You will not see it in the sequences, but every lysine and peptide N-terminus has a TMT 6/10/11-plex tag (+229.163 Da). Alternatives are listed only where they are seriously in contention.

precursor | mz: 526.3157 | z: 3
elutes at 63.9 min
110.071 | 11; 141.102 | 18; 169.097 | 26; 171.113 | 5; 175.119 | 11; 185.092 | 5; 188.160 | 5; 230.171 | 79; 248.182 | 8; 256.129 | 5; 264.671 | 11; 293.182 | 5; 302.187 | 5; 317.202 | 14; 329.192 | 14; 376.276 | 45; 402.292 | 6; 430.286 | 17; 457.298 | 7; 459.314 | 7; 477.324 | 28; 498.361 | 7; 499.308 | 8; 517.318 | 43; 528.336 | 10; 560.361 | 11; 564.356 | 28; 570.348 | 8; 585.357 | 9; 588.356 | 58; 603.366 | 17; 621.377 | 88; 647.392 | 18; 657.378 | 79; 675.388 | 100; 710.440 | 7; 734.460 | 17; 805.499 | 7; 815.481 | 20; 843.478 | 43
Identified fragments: 141.102 is int(PA-CO), 169.097 is int(PA), 171.113 is int(LG), 185.092 is int(SP), 230.171 is whole tag, 256.129 is int(ASP), 302.187 is y4-H2O^2, 317.202 is b1, 376.276 is y1, 402.292 is a2, 430.286 is b2, 459.314 is y2-H2O, 477.324 is y2, 499.308 is b3-H2O, 517.318 is b3, 560.361 is a4, 564.356 is y3, 570.348 is b4-H2O, 588.356 is b4, 603.366 is y4-H2O, 621.377 is y4, 647.392 is a5, 657.378 is b5-H2O, 675.388 is b5, 734.460 is y5, 805.499 is y6, 815.481 is a7, 843.478 is b7
Assignment: SLSASPALGSTK
Chance of being right: 0.99
Elemental formula: C63[13C]8H123N15[15N]2O22 | Theoretical neutral mass: 1575.9238 Da | Error: +1.0 ppm | Intensity explained: 89% | Cleavages seen: 11 of 11 | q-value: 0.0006 | Protein's organism: Homo sapiens | Measured neutral mass: 1575.925 Da | Residues the ladder does not order: none

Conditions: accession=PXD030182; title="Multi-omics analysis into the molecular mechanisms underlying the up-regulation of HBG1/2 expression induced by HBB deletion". Sample source (organism): Homo sapiens. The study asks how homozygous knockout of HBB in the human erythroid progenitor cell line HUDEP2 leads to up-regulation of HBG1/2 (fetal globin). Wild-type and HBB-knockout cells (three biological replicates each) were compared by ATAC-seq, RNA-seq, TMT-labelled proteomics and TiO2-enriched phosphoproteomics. Sample conditions: strain: HUDEP2; material: cells; mixed conditions: wild type and HBB knockout. Peptides were produced with trypsin as the protease. Instrument: LTQ Orbitrap (fragmentation by HCD).